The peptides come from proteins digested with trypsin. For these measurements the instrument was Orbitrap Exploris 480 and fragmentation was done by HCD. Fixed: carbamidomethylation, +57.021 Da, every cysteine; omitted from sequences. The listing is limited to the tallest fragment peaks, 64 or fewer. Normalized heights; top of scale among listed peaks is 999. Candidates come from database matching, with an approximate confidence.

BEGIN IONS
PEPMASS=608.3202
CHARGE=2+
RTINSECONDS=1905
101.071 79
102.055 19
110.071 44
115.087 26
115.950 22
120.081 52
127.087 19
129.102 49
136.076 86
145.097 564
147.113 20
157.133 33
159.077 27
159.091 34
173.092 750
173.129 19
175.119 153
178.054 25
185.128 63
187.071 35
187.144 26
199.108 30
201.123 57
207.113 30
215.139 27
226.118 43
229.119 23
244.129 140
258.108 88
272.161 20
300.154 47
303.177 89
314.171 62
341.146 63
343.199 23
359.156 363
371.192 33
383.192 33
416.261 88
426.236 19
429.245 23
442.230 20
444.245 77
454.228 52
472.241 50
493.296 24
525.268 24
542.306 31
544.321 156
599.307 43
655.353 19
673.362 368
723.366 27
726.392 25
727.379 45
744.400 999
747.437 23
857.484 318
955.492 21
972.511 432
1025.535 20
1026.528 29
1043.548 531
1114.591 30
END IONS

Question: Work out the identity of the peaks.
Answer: 175.119 [y1], 303.177 [y2], 416.261 [y3], 544.321 [y4], 673.362 [y5], 744.400 [y6], 857.484 [y7], 429.245 [y7 2+], 972.511 [y8], 1043.548 [y9], 1114.591 [y10], 173.092 [b2], 244.129 [b3], 359.156 [b4], 472.241 [b5], 655.353 [y5-H2O], 726.392 [y6-H2O], 727.379 [y6-NH3], 955.492 [y8-NH3], 1025.535 [y9-H2O], 1026.528 [y9-NH3], 226.118 [b3-H2O], 341.146 [b4-H2O], 454.228 [b5-H2O], 525.268 [b6-H2O], 145.097 [a2], 444.245 [a5], 157.133 [int(IA-CO)], 159.077 [int(AD-CO)], 185.128 [int(IA)], 187.071 [int(AD)], 201.123 [int(DI-CO)], 229.119 [int(DI)], 258.108 [int(EQ)], 300.154 [int(ADI)], 314.171 [int(IAE)], 371.192 [int(EQL)], 442.230 [int(IAEQ)], 101.071 [immonium Q], 102.055 [immonium E]

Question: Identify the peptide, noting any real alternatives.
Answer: {"TAADIAEQLQR": "99%"}

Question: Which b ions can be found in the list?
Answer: b2, b3, b4 and b5.